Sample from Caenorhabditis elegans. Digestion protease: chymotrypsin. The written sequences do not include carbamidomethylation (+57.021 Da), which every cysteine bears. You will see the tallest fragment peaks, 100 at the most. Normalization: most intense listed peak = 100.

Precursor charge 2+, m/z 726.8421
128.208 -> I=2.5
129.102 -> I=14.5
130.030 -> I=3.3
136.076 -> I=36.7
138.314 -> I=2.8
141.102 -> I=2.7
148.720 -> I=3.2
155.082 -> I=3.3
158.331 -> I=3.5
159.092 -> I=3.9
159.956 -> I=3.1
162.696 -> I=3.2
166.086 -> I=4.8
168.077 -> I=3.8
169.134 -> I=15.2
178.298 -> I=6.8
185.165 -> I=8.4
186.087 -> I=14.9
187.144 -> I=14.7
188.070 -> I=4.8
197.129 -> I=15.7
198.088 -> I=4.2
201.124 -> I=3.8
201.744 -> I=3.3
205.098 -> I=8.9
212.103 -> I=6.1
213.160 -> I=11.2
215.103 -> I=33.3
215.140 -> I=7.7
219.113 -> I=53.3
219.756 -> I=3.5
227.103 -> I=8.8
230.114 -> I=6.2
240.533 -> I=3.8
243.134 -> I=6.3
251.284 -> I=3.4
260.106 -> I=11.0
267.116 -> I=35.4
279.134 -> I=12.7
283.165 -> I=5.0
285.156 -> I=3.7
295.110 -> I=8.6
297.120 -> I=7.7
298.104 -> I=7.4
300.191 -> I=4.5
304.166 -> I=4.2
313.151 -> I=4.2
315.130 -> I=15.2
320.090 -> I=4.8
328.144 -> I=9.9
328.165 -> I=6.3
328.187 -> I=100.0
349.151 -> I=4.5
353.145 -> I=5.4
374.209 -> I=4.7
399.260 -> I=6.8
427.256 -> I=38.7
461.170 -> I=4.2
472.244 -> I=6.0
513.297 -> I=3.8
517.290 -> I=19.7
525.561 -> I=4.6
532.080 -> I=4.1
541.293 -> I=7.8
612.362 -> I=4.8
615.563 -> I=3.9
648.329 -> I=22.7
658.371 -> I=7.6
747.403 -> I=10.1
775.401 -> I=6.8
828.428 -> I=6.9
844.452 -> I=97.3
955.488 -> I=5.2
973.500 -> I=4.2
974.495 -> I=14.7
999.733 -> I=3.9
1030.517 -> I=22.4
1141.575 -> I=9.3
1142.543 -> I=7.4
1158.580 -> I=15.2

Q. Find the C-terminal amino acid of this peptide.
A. Tryptophan [W].

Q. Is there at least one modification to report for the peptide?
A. No modifications to list.

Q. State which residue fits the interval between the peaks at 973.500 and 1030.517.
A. The gap comes to 57.017. The residue that fits is glycine (G), residue mass 57.021.

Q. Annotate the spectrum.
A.
205.098 → y1
304.166 → y2
517.290 → y4
648.329 → y5
747.403 → y6
374.209 → y6++
844.452 → y7
973.500 → y8
1030.517 → y9
1158.580 → y10
295.110 → b2
955.488 → y8-H2O
267.116 → a2
297.120 → internal-QGE-H2O
315.130 → internal-QGE
541.293 → internal-PVMGR
136.076 → Imm-Y
159.092 → Imm-W

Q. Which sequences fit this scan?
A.
1) YMQGEPVMGRVW: 99%

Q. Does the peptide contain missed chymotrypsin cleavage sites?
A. 1 altogether: after Y1.